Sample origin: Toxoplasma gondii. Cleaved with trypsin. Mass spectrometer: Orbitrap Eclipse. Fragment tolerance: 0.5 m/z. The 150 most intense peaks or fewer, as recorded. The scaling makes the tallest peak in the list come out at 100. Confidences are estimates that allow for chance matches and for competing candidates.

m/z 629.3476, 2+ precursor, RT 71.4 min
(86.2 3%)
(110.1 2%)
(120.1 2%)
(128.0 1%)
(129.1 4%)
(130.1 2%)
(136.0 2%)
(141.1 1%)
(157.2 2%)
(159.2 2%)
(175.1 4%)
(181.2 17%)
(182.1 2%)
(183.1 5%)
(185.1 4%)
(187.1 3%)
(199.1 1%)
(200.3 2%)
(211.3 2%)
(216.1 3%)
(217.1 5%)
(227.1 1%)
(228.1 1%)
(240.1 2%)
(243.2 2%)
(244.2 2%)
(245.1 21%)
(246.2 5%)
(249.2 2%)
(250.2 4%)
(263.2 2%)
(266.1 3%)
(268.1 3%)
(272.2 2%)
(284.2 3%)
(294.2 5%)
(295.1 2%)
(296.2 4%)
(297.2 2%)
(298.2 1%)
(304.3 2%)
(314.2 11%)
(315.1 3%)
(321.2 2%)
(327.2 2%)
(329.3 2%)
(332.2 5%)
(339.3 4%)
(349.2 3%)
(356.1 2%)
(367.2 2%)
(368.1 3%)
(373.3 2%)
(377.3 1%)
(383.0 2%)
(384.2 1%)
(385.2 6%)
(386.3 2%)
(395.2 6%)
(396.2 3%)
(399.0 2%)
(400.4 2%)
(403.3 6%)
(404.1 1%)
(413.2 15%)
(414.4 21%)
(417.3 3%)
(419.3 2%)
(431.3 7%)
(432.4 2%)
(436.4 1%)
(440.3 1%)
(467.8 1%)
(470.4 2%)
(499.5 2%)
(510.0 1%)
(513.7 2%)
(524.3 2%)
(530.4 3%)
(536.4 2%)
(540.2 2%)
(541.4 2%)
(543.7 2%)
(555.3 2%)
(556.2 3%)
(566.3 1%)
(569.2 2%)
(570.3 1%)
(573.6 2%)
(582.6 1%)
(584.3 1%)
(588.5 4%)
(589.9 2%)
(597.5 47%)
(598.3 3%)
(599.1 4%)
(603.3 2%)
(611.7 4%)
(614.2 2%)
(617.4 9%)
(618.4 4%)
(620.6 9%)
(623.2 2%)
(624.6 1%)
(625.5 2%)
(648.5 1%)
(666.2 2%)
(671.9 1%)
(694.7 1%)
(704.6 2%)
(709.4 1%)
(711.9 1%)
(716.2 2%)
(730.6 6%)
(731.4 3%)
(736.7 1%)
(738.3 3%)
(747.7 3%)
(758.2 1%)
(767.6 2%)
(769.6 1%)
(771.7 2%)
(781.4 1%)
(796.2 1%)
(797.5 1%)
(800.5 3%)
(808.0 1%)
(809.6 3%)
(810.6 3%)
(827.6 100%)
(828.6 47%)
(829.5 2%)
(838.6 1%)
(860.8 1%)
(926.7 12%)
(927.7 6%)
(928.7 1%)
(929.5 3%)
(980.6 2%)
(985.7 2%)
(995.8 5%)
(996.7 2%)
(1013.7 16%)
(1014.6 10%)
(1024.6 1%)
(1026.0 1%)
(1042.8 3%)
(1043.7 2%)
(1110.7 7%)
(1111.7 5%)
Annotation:
imm. L/I	86.2
a1	120.1
y1	175.1
b2	245.1
b3-H2O	314.2
b3	332.2
a4	403.3
b4-H2O	413.2
y7++	414.4
y3	417.3
b4	431.3
b4 isotope	432.4
y4	530.4
y5	617.4
y5 isotope	618.4
prec-H2O++	620.6
y6	730.6
y6 isotope	731.4
y7-H2O	809.6
y7-NH3	810.6
y7	827.6
y7 isotope	828.6
y8	926.7
y8 isotope	927.7
y9	1013.7
y9 isotope	1014.6
y10	1110.7
y10 isotope	1111.7
Best candidate: M[+15.9949]PSVPLSLLER, probability 99%
Modified residues: oxidation on M1
Chemical formula: C55H96N14O17S
Theoretical neutral mass: 1256.6799 Da
Mass error: +0.6 ppm
Bond coverage: 9 of 10
Species: Toxoplasma gondii
Residues the ladder does not order: L9-E10